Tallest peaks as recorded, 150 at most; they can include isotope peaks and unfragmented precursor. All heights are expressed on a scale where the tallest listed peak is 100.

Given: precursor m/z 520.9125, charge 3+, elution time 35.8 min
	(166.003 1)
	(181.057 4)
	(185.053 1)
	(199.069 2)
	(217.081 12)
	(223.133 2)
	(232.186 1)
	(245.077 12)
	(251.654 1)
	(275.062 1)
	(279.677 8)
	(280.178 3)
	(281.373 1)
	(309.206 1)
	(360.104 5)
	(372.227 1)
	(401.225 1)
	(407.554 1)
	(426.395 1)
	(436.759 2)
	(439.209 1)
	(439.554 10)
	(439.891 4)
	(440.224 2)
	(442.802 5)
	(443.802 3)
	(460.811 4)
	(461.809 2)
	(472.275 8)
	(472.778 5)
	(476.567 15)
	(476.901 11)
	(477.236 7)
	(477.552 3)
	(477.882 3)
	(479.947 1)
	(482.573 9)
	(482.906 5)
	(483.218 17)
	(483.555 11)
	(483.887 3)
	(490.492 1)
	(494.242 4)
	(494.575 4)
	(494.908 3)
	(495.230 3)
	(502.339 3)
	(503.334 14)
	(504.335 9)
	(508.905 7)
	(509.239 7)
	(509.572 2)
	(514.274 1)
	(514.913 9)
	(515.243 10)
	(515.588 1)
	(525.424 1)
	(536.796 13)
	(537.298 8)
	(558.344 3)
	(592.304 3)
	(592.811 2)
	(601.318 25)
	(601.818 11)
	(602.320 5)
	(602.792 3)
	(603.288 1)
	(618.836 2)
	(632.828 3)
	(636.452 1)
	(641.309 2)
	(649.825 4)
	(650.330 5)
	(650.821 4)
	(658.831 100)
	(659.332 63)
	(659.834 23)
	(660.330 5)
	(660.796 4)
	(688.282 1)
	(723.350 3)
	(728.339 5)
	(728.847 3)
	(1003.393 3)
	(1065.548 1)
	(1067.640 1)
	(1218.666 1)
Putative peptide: DEDEEAAKDRRNI 0.99
Mods: none | Elemental formula: C61H101N21O27 | Calculated monoisotopic mass: 1559.7176 Da | Precursor error: -1.2 ppm | Cleavages seen: 7 of 12 | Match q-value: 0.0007 | Protein's organism: Homo sapiens | Order not fixed by the main ion series: A7-D9, R10-I13
Fragment ions:
| m/z | ion |
|---|---|
| 217.081 | a2+ |
| 245.077 | b2+ |
| 279.677 | y4++ |
| 280.178 | y4++ isotope |
| 360.104 | b3+ |
| 436.759 | y7++ |
| 439.554 | y11+++ |
| 439.891 | y11+++ isotope |
| 440.224 | y11+++ 2nd isotope |
| 472.275 | y8++ |
| 472.778 | y8++ isotope |
| 482.573 | y12+++ |
| 482.906 | y12+++ isotope |
| 514.913 | p-H2O+++ |
| 515.243 | p-NH3+++ |
| 536.796 | y9++ |
| 537.298 | y9++ isotope |
| 558.344 | y4+ |
| 601.318 | y10++ |
| 601.818 | y10++ isotope |
| 602.320 | y10++ 2nd isotope |
| 649.825 | y11-H2O++ |
| 650.330 | y11-H2O++ isotope |
| 658.831 | y11++ |
| 659.332 | y11++ isotope |
| 659.834 | y11++ 2nd isotope |
| 660.330 | y11++ 3rd isotope |
| 723.350 | y12++ |
| 1003.393 | b9+ |

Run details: The sample under study is from Homo sapiens. The sample: material: peripheral blood mononuclear cells; clinical group: acute myeloid leukemia; extract: HLA-bound peptides (immunoprecipitation). No protease step here; the peptides were measured undigested. The experiment used CID for fragmentation.